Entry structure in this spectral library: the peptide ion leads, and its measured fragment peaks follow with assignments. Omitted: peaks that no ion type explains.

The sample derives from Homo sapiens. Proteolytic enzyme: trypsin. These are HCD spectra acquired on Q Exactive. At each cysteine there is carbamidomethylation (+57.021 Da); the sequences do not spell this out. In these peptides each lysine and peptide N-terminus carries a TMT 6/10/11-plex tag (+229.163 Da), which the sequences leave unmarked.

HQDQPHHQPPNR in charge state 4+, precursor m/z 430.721
101.071(723)[Q immonium]  110.072(10000)[H immonium]  112.087(208)[R-NH3 immonium]  158.092(151)[y1-NH3]
175.119(1379)[y1]  184.119(177)[b1 2+]  207.124(416)[int(PH-CO)]  230.170(2346)[tag ion]
235.119(437)[int(PH)]  266.124(135)[int(HQ)]  275.125(126)[int(HH)]  297.147(102)[b3-NH3 2+]
305.661(359)[b3 2+]  339.235(399)[a1]  361.180(154)[b4-NH3 2+]  367.230(680)[b1]
369.191(160)[y3-NH3]  369.690(351)[b4 2+]  386.215(493)[y3]  466.240(140)[y4-NH3]
478.257(119)[b2-NH3]  483.269(1404)[y4]  486.746(153)[b6 2+]  594.299(188)[y5-NH3]
610.312(491)[b3]  738.370(503)[b4]  748.382(199)[y6]  972.467(113)[b6]
How sure: very high, 99%

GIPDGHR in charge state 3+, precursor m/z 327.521
110.072(4661)[H immonium]  112.087(614)[R-NH3 immonium]  156.593(1797)[y2 2+]  157.108(260)[y1-H2O]
158.093(1267)[y1-NH3]  167.094(595)[int(GH-CO)]  175.119(6255)[y1]  185.106(666)[y3 2+]
195.089(1562)[int(GH)]  213.087(366)[int(PD)]  230.171(3481)[tag ion]  259.197(2490)[a1]
270.111(111)[int(PDG)]  287.192(10000)[b1]  294.167(169)[y2-H2O]  295.151(529)[y2-NH3]
310.116(461)[int(DGH)]  312.179(998)[y2]  352.173(497)[y3-NH3]  369.200(4751)[y3]
372.282(6562)[a2]  400.277(5249)[b2]  407.168(115)[int(PDGH)]  466.218(740)[y4-H2O]
467.205(400)[y4-NH3]  484.228(2825)[y4]  563.268(357)[y5-H2O]  581.282(504)[y5]
612.352(160)[b4]
How sure: very high, 99%

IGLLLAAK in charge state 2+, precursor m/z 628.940
230.171(10000)[tag ion]  315.260(1516)[a1]  343.254(1736)[b1]  376.276(2974)[y1]
400.281(876)[b2]  447.315(983)[y2]  485.369(474)[a3]  513.361(2135)[b3]
518.349(1331)[y3]  626.444(1407)[b4]  631.436(884)[y4]  739.530(887)[b5]
744.526(666)[y5]  810.564(521)[b6]  914.626(950)[y7]
How sure: very high, 99%

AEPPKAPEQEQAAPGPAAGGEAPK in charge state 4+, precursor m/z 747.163
141.102(353)[int(AP-CO)]  155.082(1199)[int(PG)]  169.097(641)[int(AP)]  226.120(610)[int(APG)]
230.171(5341)[tag ion]  237.168(710)[y2 2+]  240.135(649)[int(AAP)]  252.135(901)[int(PGP)]
258.110(249)[int(EQ)]  297.157(322)[int(AAPG)]  301.208(308)[b1]  315.130(345)[int(AGGE)]
323.172(1600)[int(APGP)]  376.277(4049)[y1]  394.208(1270)[int(PGPAA)]  430.250(2695)[b2]
473.330(10000)[y2]  483.218(248)[int(PAAGGE)]  491.308(964)[b5 2+]  513.792(570)[y9 2+]
526.831(2347)[b6 2+]  544.367(2238)[y3]  590.828(1195)[y11 2+]  639.878(1396)[b8 2+]
673.408(647)[y4]  703.906(990)[b9 2+]  730.437(1287)[y5]  768.431(1720)[b10 2+]
787.453(3774)[y6]  832.459(3424)[b11 2+]  841.465(645)[y7-NH3]  858.490(1133)[y7]
859.467(720)[b12-NH3 2+]  867.977(5669)[b12 2+]  894.983(313)[b13-NH3 2+]  903.496(7651)[b13 2+]
929.521(275)[y8]  980.530(1477)[b15 2+]  1052.643(285)[b6]
How sure: very high, 99%

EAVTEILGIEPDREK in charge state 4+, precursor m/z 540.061
102.055(3204)[E immonium]  230.171(5076)[tag ion]  331.215(2311)[y3 2+]  359.214(1552)[b1]
376.277(9395)[y1]  428.741(777)[y5-NH3 2+]  430.252(2359)[b2]  437.254(3242)[y5 2+]
505.320(3560)[y2]  529.319(3732)[b3]  558.323(774)[y7 2+]  586.828(9904)[y8 2+]
587.333(10000)[y8 2+ iso1]  612.353(2081)[b4-H2O]  630.367(1921)[b4]  643.370(5316)[y9 2+]
699.913(1584)[y10 2+]  731.413(1792)[a5]  759.412(9292)[b5]
How sure: very high, 99%

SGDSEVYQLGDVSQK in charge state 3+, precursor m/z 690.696
101.072(1983)[Q immonium]  102.056(1079)[E immonium]  136.076(10000)[Y immonium]  230.171(9588)[tag ion]
286.141(594)[int(LGD)]  376.277(9517)[y1]  487.309(687)[y2-NH3]  489.253(1546)[b3]
504.336(2150)[y2]  576.279(766)[b4]  591.367(6665)[y3]  677.330(1439)[a5]
705.326(8144)[b5]  776.397(1853)[a6]  788.436(677)[y5-NH3]  804.395(9553)[b6]
862.485(4232)[y6]  939.462(572)[a7]  967.457(3165)[b7]  975.573(1622)[y7]
1095.522(1938)[b8]
How sure: very high, 99%